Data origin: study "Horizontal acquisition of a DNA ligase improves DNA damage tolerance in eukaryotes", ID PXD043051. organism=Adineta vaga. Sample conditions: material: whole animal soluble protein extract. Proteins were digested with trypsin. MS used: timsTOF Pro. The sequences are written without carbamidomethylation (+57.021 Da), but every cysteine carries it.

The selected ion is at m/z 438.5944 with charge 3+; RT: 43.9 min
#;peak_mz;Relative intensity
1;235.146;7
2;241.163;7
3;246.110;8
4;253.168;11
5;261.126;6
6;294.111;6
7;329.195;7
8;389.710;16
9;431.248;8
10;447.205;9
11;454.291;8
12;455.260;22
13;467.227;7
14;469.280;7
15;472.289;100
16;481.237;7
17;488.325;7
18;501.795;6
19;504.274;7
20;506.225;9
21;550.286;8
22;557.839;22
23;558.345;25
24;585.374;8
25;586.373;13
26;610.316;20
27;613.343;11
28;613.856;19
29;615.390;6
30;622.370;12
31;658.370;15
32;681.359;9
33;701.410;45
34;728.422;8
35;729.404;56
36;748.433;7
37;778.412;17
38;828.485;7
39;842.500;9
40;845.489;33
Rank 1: AQIRPYLPSLR
Assignment confidence: 99%
Calculated monoisotopic mass: 1312.7616 Da | Mass error: -0.1 ppm | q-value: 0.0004 | Neutral mass: 1312.761 Da
Annotation:
ion	m/z
b4²⁺	235.146
y4-NH3	455.260
b4	469.280
y4	472.289
y9²⁺	557.839
y9²⁺ isotope	558.345
y5	585.374
a6	701.410
b6	729.404
y6	748.433
b7	842.500
y7	845.489